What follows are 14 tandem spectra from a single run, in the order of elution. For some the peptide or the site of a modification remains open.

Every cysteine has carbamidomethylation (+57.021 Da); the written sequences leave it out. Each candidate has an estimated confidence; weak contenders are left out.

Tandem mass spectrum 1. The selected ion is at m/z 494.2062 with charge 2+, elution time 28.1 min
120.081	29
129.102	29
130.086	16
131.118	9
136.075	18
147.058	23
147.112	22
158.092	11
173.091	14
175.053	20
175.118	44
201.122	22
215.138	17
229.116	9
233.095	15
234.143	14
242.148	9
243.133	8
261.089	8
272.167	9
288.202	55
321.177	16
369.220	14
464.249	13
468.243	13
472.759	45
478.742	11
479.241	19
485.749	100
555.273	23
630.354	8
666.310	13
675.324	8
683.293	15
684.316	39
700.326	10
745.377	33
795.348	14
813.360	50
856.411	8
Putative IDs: {"[+43.0058]-MEESFSSK": "confident"}
Annotated peaks: y1 +K at 147.112 | y2 +S at 234.143 | y3 +S at 321.177 | y4 +F at 468.243 | y5 +S at 555.273 | y6 +E at 684.316 | y7 +E at 813.360 | b1 +[+43.0058]-M at 175.053 | y1-18 at 129.102 | y1-17 at 130.086 | y6-18 at 666.310 | y7-18 at 795.348 | a1 at 147.058 | immonium F at 120.081

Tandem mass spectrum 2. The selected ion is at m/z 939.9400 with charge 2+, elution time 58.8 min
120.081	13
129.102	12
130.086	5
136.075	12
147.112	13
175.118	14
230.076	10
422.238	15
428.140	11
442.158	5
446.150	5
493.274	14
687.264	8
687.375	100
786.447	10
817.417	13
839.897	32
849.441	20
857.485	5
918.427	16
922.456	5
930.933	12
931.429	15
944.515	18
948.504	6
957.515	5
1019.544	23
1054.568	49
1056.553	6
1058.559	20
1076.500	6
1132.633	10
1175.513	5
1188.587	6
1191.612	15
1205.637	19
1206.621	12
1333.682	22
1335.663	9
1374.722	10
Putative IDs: {"DNSEVQFNSAVPTNLSR via the M+1 peak": "likely", "DNSEVQ[+0.9840]FNSAVPTNLSR": "unlikely"}
A deamidated peptide is hard to tell from a heavier isotope of the unmodified one.
Annotated peaks (top candidate): y1 +R at 175.118 | y6 at 687.375 | y7 +V at 786.447 | y8 +A at 857.485 | y9 +S at 944.515 | y10 +N at 1058.559 | y11 +F at 1205.637 | y12 +Q at 1333.682 | b2 +DN at 230.076 | b4 +SE at 446.150 | y11-17 at 1188.587 | b4-18 at 428.140 | parent-17(2+) at 930.933 | immonium F at 120.081 | parent-17(2+)+i at 931.429

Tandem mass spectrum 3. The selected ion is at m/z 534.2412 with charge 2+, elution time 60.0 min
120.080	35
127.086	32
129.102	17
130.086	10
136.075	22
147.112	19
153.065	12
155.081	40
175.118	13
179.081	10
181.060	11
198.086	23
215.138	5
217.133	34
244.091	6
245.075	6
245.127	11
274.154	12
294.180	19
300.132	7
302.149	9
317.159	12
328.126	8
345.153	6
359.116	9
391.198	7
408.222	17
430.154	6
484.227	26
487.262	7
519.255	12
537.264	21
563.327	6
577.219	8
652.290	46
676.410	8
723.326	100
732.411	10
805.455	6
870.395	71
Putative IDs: {"[+43.0058]-GPFADENFK": "confident"}
Annotated peaks: y1 +K at 147.112 | y2 +F at 294.180 | y3 +N at 408.222 | y4 +E at 537.264 | y5 +D at 652.290 | y6 +A at 723.326 | y7 +F at 870.395 | y8(2+) +P at 484.227 | b2 +[+43.0058]-GP at 198.086 | b3 +F at 345.153 | y1-18 at 129.102 | y1-17 at 130.086 | y3-17 at 391.198 | y4-18 at 519.255 | a3 at 317.159 | internal PF-28 at 217.133 | internal EN at 244.091 | internal DE at 245.075 | internal PF at 245.127 | internal DEN at 359.116 | internal ADEN at 430.154 | immonium F at 120.080

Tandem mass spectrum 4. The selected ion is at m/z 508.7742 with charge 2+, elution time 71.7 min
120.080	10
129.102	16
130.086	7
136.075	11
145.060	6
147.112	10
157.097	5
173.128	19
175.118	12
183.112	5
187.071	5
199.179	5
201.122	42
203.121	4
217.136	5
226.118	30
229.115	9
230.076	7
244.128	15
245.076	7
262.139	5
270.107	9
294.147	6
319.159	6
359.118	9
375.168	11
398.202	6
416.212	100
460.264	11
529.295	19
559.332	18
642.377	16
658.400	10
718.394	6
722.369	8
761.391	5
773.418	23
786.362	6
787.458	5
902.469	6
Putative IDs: {"[+43.0058]-TVMLIPGDK": "confident"}
Annotated peaks: y1 +K at 147.112 | y2 +D at 262.139 | y3 +G at 319.159 | y4 +P at 416.212 | y5 +I at 529.295 | y6 +L at 642.377 | y7 +M at 773.418 | b1 +[+43.0058]-T at 145.060 | b2 +V at 244.128 | b3 +M at 375.168 | y1-18 at 129.102 | y1-17 at 130.086 | y4-18 at 398.202 | b2-18 at 226.118 | internal PGD at 270.107

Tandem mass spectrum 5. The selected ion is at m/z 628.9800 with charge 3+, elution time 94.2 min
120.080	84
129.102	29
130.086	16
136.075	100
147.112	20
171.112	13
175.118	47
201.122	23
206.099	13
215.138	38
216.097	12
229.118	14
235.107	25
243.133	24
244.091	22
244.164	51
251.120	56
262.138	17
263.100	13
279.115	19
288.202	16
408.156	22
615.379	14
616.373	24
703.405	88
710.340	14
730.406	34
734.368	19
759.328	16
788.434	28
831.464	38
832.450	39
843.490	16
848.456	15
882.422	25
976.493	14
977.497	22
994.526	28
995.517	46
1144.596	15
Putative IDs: {"FQDGDLTLYQ[+0.9840]SNTILR": "likely", "FQ[+0.9840]DGDLTLYQSNTILR": "unlikely"}
The peaks do not settle the modification site.
Annotated peaks (top candidate): y1 +R at 175.118 | y2 +L at 288.202 | y5 +NTI at 616.373 | y6 +S at 703.405 | y7 +Q[+0.9840] at 832.450 | y8 +Y at 995.517 | y8-18 at 977.497 | b7-18 at 759.328 | internal DL-28 at 201.122 | internal LT at 215.138 | internal NT at 216.097 | internal DL at 229.118 | internal QD at 244.091 | immonium F at 120.080 | immonium Y at 136.075

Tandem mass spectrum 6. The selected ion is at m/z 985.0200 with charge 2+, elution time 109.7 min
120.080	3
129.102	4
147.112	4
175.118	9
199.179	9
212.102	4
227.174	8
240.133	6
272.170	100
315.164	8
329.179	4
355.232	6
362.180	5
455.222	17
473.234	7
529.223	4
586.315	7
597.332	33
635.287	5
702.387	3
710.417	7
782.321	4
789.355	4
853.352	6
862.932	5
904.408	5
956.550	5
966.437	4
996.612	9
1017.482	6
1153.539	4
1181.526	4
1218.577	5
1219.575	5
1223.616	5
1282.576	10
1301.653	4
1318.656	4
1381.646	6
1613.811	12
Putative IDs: {"ILQPNTTDEFVIPLDPR via the M+1 peak": "probable"}
Annotated peaks: y1 +R at 175.118 | y2 +P at 272.170 | y5 +PLD at 597.332 | y6 +I at 710.417 | y8 +FV at 956.550 | y14 at 1613.811 | b2 +IL at 227.174 | b3 +Q at 355.232 | y15-17(2+) at 862.932 | a2 at 199.179 | internal PN at 212.102 | internal PNTTD at 529.223 | immonium F at 120.080

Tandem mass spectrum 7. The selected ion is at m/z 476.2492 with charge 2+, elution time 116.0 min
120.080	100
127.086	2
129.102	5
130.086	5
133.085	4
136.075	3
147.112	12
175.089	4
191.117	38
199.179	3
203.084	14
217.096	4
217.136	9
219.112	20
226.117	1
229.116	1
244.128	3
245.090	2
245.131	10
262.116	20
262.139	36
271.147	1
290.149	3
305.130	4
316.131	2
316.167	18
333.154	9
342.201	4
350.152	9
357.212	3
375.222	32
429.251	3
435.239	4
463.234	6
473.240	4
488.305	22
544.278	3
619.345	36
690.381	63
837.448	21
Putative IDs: {"[+43.0058]-AFAMIIDK": "confident"}
Annotated peaks: y1 +K at 147.112 | y2 +D at 262.139 | y3 +I at 375.222 | y4 +I at 488.305 | y5 +M at 619.345 | y6 +A at 690.381 | y7 +F at 837.448 | b2 +[+43.0058]-AF at 262.116 | b3 +A at 333.154 | y1-18 at 129.102 | y1-17 at 130.086 | y2-18 at 244.128 | y3-18 at 357.212 | internal AM-28 at 175.089 | internal FA-28 at 191.117 | internal AM at 203.084 | internal MI-28 at 217.136 | internal FA at 219.112 | internal ID at 229.116 | internal MI at 245.131 | internal AMI at 316.167 | internal IID at 342.201 | internal FAM at 350.152 | internal AMII at 429.251 | internal FAMI at 463.234 | internal MIID at 473.240 | immonium F at 120.080

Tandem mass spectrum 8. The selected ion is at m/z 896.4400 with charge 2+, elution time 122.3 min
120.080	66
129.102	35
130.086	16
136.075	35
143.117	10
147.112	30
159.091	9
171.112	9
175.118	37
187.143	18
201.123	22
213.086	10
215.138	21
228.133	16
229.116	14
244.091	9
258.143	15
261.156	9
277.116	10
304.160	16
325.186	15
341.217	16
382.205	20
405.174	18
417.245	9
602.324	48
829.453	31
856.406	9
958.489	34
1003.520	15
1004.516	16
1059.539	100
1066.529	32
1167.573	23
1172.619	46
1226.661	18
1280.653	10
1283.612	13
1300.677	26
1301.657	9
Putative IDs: {"VDFEQLTENLGQLER via the M+1 peak": "likely", "VDFEQ[+0.9840]LTENLGQLER": "unlikely"}
A deamidated peptide is hard to tell from a heavier isotope of the unmodified one.
Annotated peaks (top candidate): y1 +R at 175.118 | y2 +E at 304.160 | y3 +L at 417.245 | y5 +GQ at 602.324 | y7 +NL at 829.453 | y8 +E at 958.489 | y9 +T at 1059.539 | y10 +L at 1172.619 | y11 +Q at 1300.677 | internal LG-28 at 143.117 | internal LG at 171.112 | internal LT-28 at 187.143 | internal LT at 215.138 | internal NL at 228.133 | internal EN at 244.091 | internal FE at 277.116 | internal FEQ at 405.174 | immonium F at 120.080

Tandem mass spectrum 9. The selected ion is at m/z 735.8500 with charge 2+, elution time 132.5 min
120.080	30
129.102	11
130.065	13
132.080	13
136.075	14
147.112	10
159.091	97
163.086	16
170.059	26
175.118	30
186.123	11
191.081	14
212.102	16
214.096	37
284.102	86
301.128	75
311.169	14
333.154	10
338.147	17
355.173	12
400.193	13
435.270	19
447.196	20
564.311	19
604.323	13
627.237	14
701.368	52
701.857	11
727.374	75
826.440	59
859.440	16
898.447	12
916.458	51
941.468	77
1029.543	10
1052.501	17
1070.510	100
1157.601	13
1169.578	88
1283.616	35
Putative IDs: {"WNVEDVYEFIR via the M+1 peak": "probable"}
Annotated peaks: y1 +R at 175.118 | y3 +FI at 435.270 | y4 +E at 564.311 | y5 +Y at 727.374 | y6 +V at 826.440 | y7 +D at 941.468 | y8 +E at 1070.510 | y9 +V at 1169.578 | y10 +N at 1283.616 | b2 +WN at 301.128 | b3 +V at 400.193 | y8-18 at 1052.501 | b2-17 at 284.102 | b5-17 at 627.237 | immonium F at 120.080 | immonium Y at 136.075 | immonium W at 159.091

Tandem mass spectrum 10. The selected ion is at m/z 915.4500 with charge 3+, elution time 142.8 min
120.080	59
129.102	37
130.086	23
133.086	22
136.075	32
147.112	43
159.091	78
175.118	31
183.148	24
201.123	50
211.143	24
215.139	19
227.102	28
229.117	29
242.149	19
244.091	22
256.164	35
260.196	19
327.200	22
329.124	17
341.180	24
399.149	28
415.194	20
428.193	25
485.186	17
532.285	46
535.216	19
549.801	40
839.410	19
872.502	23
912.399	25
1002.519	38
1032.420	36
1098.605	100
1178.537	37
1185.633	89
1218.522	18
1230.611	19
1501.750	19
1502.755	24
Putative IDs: {"EVWPEGDVFGSQDISPEEEIQLLK": "probable"}
Annotated peaks: y1 +K at 147.112 | y2 +L at 260.196 | y7 at 872.502 | y9 +PE at 1098.605 | y9(2+) at 549.801 | y10 +S at 1185.633 | y22(3+) at 839.410 | b2 +EV at 229.117 | b3 +W at 415.194 | b8 at 912.399 | y1-18 at 129.102 | y1-17 at 130.086 | a2 at 201.123 | internal PE at 227.102 | internal IQ at 242.149 | internal QD at 244.091 | internal PEGD at 399.149 | internal PEEE at 485.186 | immonium F at 120.080 | immonium W at 159.091

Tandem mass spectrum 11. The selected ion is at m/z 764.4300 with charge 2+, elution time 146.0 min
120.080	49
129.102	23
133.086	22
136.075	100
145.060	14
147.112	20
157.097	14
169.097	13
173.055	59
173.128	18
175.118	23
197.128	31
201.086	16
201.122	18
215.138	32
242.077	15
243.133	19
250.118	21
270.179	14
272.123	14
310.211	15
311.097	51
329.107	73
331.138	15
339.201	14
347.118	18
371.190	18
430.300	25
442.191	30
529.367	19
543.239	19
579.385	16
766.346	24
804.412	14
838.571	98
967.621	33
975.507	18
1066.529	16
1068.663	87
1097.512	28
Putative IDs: {"[+43.0058]-ESSLTEPVIVGLLK": "confident"}
Annotated peaks: y1 +K at 147.112 | y4 +GLL at 430.300 | y5 +V at 529.367 | y8 +PVI at 838.571 | y9 +E at 967.621 | y10 +T at 1068.663 | b1 +[+43.0058]-E at 173.055 | b3 +SS at 347.118 | y1-18 at 129.102 | b2-18 at 242.077 | b3-18 at 329.107 | b4-18 at 442.191 | b5-18 at 543.239 | a1 at 145.060 | internal VG at 157.097 | internal SL-28 at 173.128 | internal PV at 197.128 | internal SL at 201.122 | internal LT at 215.138 | internal IVG at 270.179 | internal PVI at 310.211 | internal PVIVGL at 579.385

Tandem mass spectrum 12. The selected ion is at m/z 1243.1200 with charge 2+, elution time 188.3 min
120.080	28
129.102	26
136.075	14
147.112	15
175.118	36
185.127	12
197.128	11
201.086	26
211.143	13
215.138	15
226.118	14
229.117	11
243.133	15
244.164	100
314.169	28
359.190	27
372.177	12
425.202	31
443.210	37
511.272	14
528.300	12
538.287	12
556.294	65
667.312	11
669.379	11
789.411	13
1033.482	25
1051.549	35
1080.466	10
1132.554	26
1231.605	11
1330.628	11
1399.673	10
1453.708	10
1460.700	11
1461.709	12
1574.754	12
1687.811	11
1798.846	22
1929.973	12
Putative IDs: {"ELEALIQNLDNVVEDSMLVDPK via the M+1 peak": "likely", "ELEALIQ[+0.9840]NLDNVVEDSMLVDPK": "unlikely"}
A deamidated peptide is hard to tell from a heavier isotope of the unmodified one.
Annotated peaks (top candidate): y1 +K at 147.112 | y2 +P at 244.164 | y3 +D at 359.190 | y7 at 789.411 | y9 +ED at 1033.482 | y10 +V at 1132.554 | y11 +V at 1231.605 | y13 +DN at 1460.700 | y15 +NL at 1687.811 | b2 +EL at 243.133 | b3 +E at 372.177 | b4 +A at 443.210 | b5 +L at 556.294 | b6 +I at 669.379 | y1-18 at 129.102 | y16-17 at 1798.846 | b4-18 at 425.202 | b5-18 at 538.287 | a2 at 215.138 | a5 at 528.300 | internal AL at 185.127 | internal EA at 201.086 | internal LD at 229.117 | internal LEA at 314.169 | y13+i at 1461.709

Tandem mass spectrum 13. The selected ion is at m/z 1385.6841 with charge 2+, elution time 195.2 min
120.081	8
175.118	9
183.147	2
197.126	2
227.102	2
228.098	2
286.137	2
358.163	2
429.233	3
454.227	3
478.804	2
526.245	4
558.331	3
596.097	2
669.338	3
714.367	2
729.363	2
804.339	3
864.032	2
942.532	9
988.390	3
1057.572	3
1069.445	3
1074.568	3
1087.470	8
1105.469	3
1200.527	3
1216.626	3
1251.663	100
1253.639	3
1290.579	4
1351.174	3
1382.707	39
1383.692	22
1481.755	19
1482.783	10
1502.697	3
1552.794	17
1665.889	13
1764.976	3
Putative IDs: {"SVLEDMEDSVLAVMPPDIAAEAQALR": "probable"}
Annotated peaks: y1 +R at 175.118 | y5 at 558.331 | y9 at 942.532 | y10 +D at 1057.572 | y12 +PP at 1251.663 | y13 +M at 1382.707 | y14 +V at 1481.755 | y15 +A at 1552.794 | y16 +L at 1665.889 | y17 +V at 1764.976 | b4 at 429.233 | b7 +DME at 804.339 | b10 +DSV at 1105.469 | b5-18 at 526.245 | b9-18 at 988.390 | b10-18 at 1087.470 | b11-18 at 1200.527

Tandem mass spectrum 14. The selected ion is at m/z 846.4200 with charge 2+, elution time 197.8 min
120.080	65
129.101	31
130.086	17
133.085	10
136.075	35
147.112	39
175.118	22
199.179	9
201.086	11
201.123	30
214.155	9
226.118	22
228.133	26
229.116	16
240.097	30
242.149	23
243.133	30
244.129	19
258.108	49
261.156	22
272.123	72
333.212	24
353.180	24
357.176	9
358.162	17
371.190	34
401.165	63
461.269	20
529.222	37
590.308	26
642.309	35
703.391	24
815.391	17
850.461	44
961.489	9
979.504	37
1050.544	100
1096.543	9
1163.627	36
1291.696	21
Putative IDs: {"[+43.0058]-DIEQIAEFLEQSVK": "confident"}
Annotated peaks: y1 +K at 147.112 | y3 +SV at 333.212 | y4 +Q at 461.269 | y5 +E at 590.308 | y6 +L at 703.391 | y7 +F at 850.461 | y8 +E at 979.504 | y9 +A at 1050.544 | y10 +I at 1163.627 | y11 +Q at 1291.696 | b2 +[+43.0058]-DI at 272.123 | b3 +E at 401.165 | b4 +Q at 529.222 | b5 +I at 642.309 | y1-18 at 129.101 | y1-17 at 130.086 | y8-18 at 961.489 | a2 at 244.129 | internal AE at 201.086 | internal QI-28 at 214.155 | internal EQ-18 at 240.097 | internal QI at 242.149 | internal IE at 243.133 | internal EQ at 258.108 | internal FL at 261.156 | internal IEQ-18 at 353.180 | internal IEQ at 371.190 | immonium F at 120.080

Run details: The sample analysed here came from Homo sapiens. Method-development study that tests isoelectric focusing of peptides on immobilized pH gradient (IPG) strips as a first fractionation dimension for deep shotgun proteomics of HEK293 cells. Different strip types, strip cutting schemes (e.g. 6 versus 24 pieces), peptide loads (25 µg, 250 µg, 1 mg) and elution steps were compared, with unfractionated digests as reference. Conditions of this sample: run type: fraction series; strain: HEK293; material: cells; dose: 1 mg peptide; fraction: 01. Digestion was done with trypsin. Method used for fragmentation: HCD.